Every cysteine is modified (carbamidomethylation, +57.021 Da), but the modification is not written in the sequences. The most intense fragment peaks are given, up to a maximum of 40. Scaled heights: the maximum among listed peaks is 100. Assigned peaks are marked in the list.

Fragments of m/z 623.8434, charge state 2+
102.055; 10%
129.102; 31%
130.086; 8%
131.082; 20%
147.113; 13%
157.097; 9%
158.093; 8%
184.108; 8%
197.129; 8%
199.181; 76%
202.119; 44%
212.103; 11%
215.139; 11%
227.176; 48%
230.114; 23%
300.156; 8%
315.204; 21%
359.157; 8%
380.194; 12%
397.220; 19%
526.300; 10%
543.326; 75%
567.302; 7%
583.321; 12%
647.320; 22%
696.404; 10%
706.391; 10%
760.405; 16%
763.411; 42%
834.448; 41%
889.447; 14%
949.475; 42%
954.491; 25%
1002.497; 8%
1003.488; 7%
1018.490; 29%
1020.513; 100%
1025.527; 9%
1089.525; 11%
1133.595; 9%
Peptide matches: not identified
Observed mass: 1245.672 Da

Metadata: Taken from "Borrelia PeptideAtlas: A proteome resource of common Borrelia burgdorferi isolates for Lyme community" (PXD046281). The sample material stems from Borreliella burgdorferi. Recorded for this sample: run type: fraction series; strain: B31-5A4; extract: total proteome, high pH reversed-phase fractionation; fraction: fraction 6.